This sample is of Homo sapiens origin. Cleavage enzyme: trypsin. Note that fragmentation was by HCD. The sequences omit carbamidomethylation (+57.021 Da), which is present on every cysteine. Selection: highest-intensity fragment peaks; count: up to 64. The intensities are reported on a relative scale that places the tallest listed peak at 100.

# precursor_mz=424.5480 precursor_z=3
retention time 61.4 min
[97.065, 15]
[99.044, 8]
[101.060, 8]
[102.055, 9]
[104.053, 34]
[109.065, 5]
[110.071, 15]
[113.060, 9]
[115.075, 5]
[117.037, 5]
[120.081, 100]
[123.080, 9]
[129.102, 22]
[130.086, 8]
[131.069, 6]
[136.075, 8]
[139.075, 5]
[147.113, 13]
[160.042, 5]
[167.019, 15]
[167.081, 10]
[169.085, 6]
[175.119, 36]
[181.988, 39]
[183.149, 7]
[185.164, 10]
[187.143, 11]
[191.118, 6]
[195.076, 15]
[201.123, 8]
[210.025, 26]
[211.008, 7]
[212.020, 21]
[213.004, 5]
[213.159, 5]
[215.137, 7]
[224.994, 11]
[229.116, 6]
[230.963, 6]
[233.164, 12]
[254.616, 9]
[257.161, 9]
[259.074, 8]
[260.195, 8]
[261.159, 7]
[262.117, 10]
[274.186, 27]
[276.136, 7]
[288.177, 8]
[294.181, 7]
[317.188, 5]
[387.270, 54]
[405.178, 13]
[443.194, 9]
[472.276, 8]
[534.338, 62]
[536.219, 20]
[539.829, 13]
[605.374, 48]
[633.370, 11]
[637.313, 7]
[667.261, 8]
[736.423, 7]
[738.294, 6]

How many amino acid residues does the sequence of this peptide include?
Residue count: 10.

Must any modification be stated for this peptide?
Yep: oxidation on M1.

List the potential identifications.
M(ox)KEMMAFLVR
Confidence: firm

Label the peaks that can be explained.
120.081: Imm-F | 534.338: y4 | 387.270: y3 | 605.374: y5 | 175.119: y1 | 104.053: Imm-M | 274.186: y2 | 536.219: b4 | 405.178: b3 | 233.164: int. FL-CO | 185.164: int. LV-CO | 257.161: y2-NH3 | 102.055: Imm-E | 667.261: b5 | 276.136: b2 | 261.159: int. FL | 738.294: b6 | 213.159: int. LV

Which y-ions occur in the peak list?
y1, y2, y3, y4 and y5.